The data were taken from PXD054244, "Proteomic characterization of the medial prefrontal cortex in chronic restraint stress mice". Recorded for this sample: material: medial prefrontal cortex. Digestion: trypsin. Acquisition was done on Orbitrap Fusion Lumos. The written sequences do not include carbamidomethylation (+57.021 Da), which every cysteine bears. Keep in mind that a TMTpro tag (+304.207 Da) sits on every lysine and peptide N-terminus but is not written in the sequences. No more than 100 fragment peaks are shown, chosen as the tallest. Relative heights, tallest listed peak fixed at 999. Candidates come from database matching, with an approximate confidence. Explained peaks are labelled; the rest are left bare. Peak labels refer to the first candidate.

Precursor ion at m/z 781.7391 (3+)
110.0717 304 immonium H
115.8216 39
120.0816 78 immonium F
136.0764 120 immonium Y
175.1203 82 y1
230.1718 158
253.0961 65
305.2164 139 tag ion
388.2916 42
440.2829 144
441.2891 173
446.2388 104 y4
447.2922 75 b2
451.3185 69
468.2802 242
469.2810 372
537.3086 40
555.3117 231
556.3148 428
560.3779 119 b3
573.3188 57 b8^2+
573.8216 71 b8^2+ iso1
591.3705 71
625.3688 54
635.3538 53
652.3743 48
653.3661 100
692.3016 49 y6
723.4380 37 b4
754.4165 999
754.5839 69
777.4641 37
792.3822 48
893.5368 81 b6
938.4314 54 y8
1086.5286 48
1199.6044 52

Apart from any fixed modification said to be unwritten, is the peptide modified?
Nope.

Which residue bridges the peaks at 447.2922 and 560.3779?
It works out to 113.0857, which fits leucine or isoleucine (L/I) (residue mass 113.0841).

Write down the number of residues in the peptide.
Peptide length = 18 residues.

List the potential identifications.
AALYGIHDIFFVMDAAER (high)

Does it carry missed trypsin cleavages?
Count: 0.